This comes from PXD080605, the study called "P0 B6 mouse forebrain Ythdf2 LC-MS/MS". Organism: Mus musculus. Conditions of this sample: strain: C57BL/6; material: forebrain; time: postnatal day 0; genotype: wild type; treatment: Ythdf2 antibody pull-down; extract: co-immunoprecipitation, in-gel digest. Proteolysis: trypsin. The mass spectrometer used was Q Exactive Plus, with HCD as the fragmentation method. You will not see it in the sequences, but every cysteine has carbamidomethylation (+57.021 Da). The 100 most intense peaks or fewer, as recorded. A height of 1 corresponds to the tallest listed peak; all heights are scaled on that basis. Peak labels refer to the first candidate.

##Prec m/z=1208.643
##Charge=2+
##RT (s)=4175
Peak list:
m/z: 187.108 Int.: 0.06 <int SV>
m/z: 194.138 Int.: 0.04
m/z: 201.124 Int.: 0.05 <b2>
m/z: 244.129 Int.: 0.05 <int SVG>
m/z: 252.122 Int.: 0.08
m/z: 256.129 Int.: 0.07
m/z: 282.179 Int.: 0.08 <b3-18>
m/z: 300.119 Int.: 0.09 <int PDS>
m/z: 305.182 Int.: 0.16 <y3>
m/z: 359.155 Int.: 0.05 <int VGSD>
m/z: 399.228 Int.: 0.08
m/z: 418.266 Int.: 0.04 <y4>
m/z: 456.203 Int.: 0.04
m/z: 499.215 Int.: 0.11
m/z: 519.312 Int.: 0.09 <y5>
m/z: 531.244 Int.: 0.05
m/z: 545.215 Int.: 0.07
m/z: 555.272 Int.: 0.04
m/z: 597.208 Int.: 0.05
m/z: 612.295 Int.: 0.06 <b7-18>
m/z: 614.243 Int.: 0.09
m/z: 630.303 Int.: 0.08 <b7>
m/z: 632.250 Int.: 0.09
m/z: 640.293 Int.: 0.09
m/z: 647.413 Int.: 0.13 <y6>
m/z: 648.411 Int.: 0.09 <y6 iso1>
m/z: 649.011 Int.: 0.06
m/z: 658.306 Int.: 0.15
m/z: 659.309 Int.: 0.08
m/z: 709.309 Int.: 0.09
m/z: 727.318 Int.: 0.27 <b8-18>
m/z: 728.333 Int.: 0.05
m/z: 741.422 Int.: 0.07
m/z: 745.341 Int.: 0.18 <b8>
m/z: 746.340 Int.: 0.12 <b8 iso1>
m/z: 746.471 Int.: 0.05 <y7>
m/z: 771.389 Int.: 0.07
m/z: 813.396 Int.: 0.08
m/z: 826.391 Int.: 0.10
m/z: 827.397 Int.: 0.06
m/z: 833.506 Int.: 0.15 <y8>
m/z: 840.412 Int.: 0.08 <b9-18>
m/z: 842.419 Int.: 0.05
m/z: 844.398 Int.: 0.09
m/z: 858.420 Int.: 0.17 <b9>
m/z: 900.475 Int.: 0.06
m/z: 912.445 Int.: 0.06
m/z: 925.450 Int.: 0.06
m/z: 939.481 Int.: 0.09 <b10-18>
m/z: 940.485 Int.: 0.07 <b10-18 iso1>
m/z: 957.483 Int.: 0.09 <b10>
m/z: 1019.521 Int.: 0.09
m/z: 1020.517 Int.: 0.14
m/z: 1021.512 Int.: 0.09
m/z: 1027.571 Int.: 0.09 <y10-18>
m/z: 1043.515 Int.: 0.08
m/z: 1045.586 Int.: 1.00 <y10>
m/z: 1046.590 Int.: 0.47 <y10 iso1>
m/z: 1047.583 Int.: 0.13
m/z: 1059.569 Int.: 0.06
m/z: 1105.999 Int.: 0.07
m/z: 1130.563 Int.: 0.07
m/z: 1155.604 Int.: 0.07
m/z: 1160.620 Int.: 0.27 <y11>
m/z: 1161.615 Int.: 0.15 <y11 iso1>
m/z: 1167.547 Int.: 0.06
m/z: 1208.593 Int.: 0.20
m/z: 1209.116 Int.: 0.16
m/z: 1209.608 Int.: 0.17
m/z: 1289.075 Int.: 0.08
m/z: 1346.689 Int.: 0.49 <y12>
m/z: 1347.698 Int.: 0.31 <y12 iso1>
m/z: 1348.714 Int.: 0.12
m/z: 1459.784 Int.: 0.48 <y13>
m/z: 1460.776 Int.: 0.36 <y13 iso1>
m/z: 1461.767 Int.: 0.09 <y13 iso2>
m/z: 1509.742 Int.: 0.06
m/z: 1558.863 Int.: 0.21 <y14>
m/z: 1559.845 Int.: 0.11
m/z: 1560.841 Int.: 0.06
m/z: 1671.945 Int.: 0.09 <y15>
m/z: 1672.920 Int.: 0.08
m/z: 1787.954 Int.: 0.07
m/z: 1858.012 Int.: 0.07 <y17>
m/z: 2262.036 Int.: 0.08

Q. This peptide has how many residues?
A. Residue count: 23.

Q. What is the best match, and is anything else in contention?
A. ISVGSDADLVIWDPDSVKTISAK
Probability correct: 90%
Competing matches: -

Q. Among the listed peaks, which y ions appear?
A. y3, y4, y5, y6, y7, y8, y10, y11, y12, y13, y14, y15 and y17.

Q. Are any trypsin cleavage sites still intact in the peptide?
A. 1 missed: after K18.

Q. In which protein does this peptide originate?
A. Dihydropyrimidinase-related protein 2 (Dpysl2, O08553), residues 401 to 423.